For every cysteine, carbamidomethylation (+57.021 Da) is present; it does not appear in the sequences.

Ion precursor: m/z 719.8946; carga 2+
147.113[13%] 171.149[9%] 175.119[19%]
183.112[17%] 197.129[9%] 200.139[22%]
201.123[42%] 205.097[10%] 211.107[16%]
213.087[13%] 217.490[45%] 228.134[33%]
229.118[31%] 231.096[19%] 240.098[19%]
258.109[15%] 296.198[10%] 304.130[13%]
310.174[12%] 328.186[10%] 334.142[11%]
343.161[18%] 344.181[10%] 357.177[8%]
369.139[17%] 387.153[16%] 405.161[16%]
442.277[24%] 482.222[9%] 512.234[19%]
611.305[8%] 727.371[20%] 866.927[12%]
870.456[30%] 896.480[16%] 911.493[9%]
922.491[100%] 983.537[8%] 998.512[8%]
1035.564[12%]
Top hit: VQDIIPINSHFR
Chance of being right: 0.90
Formula: C65H103N19O18 | Mass error: +1.2 ppm | Intensity explained: 19% | Observed mass: 1437.775 Da
Ion assignments:
175.119 → y1 +R
870.456 → y7
983.537 → y8 +I
228.134 → b2 +VQ
343.161 → b3 +D
211.107 → b2-NH3
200.139 → a2

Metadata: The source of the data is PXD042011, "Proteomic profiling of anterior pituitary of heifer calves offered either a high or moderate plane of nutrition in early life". Sample from Bos taurus. Experimental condition: material: anterior pituitary; time: 21 weeks of age. Digestion was done with trypsin. Spectra were acquired by HCD fragmentation; the instrument was Q Exactive HF.